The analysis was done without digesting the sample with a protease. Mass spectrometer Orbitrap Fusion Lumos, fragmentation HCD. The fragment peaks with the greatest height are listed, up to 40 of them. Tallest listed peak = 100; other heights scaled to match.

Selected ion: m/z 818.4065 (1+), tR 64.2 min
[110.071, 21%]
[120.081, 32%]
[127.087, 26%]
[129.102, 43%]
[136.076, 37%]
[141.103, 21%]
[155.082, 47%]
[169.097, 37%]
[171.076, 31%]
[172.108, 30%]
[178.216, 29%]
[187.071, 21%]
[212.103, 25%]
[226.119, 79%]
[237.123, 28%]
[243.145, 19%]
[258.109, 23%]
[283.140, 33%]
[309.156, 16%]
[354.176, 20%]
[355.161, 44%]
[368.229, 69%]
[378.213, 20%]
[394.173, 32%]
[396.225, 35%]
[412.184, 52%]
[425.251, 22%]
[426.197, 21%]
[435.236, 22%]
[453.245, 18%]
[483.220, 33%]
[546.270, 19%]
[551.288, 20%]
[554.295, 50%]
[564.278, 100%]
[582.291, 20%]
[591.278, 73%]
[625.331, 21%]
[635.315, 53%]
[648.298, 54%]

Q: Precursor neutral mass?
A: 817.399 Da, i.e. (m/z − 1.00728) × 1.

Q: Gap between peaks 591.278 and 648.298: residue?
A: The residue matching the gap of 57.020 is glycine (G), residue mass 57.021.

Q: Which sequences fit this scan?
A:
1) GLGPAGEAF, 99%

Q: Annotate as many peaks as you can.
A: 564.28 = b7-H2O | 226.12 = internal GPA | 591.28 = y6 | 368.23 = a5 | 648.30 = y7 | 635.32 = b8-H2O | 554.30 = a7 | 355.16 = internal PAGE | 396.23 = b5 | 283.14 = internal GPAG | 120.08 = imm F | 237.12 = y2 | 258.11 = internal AGE | 425.25 = a6 | 435.24 = b6-H2O | 426.20 = internal PAGEA | 582.29 = b7 | 378.21 = b5-H2O | 453.25 = b6

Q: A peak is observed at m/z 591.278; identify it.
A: The annotation at m/z 591.278 is y6, which stands for the last 6 residues (PAGEAF), charge 1+.

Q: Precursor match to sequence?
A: Error in ppm: +2.7 (calculated m/z 818.4043).